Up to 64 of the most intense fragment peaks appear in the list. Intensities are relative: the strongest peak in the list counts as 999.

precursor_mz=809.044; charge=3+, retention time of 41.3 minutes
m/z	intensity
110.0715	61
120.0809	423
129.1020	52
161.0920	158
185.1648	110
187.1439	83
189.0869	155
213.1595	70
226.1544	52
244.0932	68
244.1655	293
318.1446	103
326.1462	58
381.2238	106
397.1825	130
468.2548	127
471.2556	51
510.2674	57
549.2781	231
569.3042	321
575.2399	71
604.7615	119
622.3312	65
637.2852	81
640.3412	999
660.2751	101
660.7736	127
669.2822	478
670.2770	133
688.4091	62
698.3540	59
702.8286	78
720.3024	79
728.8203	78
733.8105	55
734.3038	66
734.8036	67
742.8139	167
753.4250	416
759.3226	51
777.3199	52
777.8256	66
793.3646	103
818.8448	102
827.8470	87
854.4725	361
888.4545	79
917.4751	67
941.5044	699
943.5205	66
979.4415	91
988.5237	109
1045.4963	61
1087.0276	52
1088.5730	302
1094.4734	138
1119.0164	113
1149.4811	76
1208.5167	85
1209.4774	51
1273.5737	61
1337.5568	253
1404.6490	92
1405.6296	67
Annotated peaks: [(244.1655, "y2"), (381.2238, "y3"), (468.2548, "y4"), (569.3042, "y5"), (640.3412, "y6"), (753.4250, "y7"), (854.4725, "y8"), (941.5044, "y9"), (471.2556, "y9^2"), (1088.5730, "y10"), (1045.4963, "y18^2"), (1119.0164, "y19^2"), (189.0869, "b2"), (549.2781, "b5"), (793.3646, "b7"), (397.1825, "b7^2"), (979.4415, "b8"), (1094.4734, "b9"), (1208.5167, "b10"), (604.7615, "b10^2"), (1337.5568, "b11"), (669.2822, "b11^2"), (742.8139, "b12^2"), (129.1020, "y1-H2O"), (226.1544, "y2-H2O"), (622.3312, "y6-H2O"), (1087.0276, "y19-CH4SO^2"), (318.1446, "b3-H2O"), (660.2751, "b11-H2O^2"), (660.7736, "b11-NH3^2"), (733.8105, "b12-H2O^2"), (734.3038, "b12-NH3^2"), (777.3199, "b13-H2O^2"), (777.8256, "b13-NH3^2"), (827.8470, "b14-H2O^2"), (161.0920, "a2"), (244.0932, "NE internal"), (326.1462, "TSH internal"), (110.0715, "immonium H"), (120.0809, "immonium F"), (734.8036, "b12-NH3^2 M+1")]
Rank 1: TSFGRPM(ox)WDNEFSTIATSHPK (0.99)
Formula: C107H157N29O34S; Calculated mass: 2424.1168 Da; Cleavages seen: 16 of 20; Precursor neutral mass: 2424.110 Da; Stretches of unproven order: T1-S2, G4-R5, P6-M7, P20-K21

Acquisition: Source species: Homo sapiens. Digestion of the proteins employed trypsin. Fragmentation by HCD.